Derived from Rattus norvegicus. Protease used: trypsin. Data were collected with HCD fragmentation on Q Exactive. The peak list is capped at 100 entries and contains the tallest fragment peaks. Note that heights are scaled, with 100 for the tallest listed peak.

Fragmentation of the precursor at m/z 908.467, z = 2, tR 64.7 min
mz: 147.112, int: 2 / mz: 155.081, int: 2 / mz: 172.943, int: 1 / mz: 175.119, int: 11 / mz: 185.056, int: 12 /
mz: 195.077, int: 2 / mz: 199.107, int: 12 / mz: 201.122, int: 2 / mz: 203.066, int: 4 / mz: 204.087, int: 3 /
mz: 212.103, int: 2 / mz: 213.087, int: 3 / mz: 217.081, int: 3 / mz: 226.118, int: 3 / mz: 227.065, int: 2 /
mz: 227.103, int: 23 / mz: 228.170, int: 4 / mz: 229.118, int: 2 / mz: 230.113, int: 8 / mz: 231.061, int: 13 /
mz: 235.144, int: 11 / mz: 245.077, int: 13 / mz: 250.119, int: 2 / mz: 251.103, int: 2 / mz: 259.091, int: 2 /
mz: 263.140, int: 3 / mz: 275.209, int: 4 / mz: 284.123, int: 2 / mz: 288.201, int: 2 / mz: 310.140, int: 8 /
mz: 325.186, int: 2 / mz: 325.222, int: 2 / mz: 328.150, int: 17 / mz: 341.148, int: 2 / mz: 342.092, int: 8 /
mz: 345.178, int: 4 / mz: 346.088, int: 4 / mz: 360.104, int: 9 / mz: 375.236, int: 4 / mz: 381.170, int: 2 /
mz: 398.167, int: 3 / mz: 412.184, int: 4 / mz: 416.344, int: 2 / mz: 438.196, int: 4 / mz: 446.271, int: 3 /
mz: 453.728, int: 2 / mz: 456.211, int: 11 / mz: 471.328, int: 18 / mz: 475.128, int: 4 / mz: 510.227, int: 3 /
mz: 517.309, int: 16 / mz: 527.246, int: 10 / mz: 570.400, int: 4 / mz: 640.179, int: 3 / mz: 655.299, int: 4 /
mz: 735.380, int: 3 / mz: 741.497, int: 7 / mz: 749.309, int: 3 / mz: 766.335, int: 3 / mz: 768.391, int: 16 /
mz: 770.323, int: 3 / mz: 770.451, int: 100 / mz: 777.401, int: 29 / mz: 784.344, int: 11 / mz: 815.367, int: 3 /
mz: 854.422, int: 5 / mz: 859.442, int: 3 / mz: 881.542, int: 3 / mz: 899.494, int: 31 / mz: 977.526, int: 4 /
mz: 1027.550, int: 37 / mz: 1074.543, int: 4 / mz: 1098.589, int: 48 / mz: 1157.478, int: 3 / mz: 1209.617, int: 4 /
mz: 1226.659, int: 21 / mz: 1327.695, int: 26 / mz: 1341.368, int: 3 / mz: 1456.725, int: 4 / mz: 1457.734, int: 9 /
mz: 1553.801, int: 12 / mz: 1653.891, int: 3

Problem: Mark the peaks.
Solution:
770.451,y(8)
1098.589,y(11)
1027.550,y(10)
899.494,y(9)
777.401,y(15)++
1327.695,y(13)
227.103,PE internal
1226.659,y(12)
328.150,PET internal
517.309,y(5)
768.391,y(15)-H2O++
1553.801,y(15)
199.107,PE-CO internal
235.144,a(2)
456.211,PETQ internal
175.119,y(1)
527.246,PETQA internal
230.113,TQ internal
310.140,PET-H2O internal
375.236,y(3)
1456.725,y(14)
412.184,QEPG internal
1209.617,y(12)-NH3
446.271,y(4)
263.140,b(2)
325.186,PGVA internal
284.123,EPG internal
288.201,y(2)
201.122,SL internal
212.103,TQ-H2O internal
155.081,PG internal

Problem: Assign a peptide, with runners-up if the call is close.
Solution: VYPETQAQEPGVAASLR
Est. probability: 0.99

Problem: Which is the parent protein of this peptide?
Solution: Follistatin-like 4 (Fstl4, A0A8I5ZYD0), residues 344 to 360.

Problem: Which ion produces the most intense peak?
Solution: Identity of m/z 770.451: y(8) - the last 8 residues (PGVAASLR), charge 1+.

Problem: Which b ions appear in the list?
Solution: b2.